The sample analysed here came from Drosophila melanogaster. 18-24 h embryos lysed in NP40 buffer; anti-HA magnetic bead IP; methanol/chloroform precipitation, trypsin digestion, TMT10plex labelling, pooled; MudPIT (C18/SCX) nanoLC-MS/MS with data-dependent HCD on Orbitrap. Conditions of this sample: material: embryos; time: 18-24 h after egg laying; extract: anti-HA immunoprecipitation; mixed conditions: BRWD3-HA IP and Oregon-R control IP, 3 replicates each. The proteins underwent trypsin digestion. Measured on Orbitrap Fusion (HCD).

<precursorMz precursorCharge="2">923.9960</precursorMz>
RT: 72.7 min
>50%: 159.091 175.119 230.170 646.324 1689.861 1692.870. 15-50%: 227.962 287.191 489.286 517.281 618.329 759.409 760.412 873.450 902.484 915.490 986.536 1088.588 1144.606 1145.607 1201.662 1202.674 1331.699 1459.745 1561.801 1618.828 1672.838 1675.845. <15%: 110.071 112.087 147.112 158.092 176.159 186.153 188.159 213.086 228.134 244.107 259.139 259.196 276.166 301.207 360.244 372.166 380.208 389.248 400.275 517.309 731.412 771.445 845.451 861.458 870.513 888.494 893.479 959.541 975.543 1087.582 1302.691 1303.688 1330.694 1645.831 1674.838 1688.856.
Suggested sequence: (tmt)-GTEEINLTGWQLTR (0.99)
Mods: a TMT 6/10/11-plex tag on the N-terminus | Molecular formula: C78[13C]4H132N21[15N]O26 | Backbone bonds with an ion: 13 of 13 | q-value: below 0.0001 | Protein: Lamin-C (LamC, Q03427) | Position in protein: 498-511 | Organism: Drosophila melanogaster
Peak assignments: [(175.12, "y1"), (276.17, "y2"), (389.25, "y3"), (517.31, "y4"), (760.41, "y6"), (861.46, "y7"), (1088.59, "y9"), (1201.66, "y10"), (1459.75, "y12"), (287.19, "b1"), (517.28, "b3"), (646.32, "b4"), (759.41, "b5"), (873.45, "b6"), (986.54, "b7"), (1087.58, "b8"), (1144.61, "b9"), (1330.69, "b10"), (158.09, "y1-NH3"), (259.14, "y2-NH3"), (259.20, "a1"), (360.24, "a2"), (489.29, "a3"), (618.33, "a4"), (731.41, "a5"), (845.45, "a6"), (1302.69, "a10"), (915.49, "prec-NH3^2"), (228.13, "int. IN"), (244.11, "int. GW"), (372.17, "int. GWQ"), (112.09, "R-NH3 immonium"), (159.09, "W immonium"), (230.17, "whole tag"), (1145.61, "b9 M+1"), (1202.67, "y10 M+1")]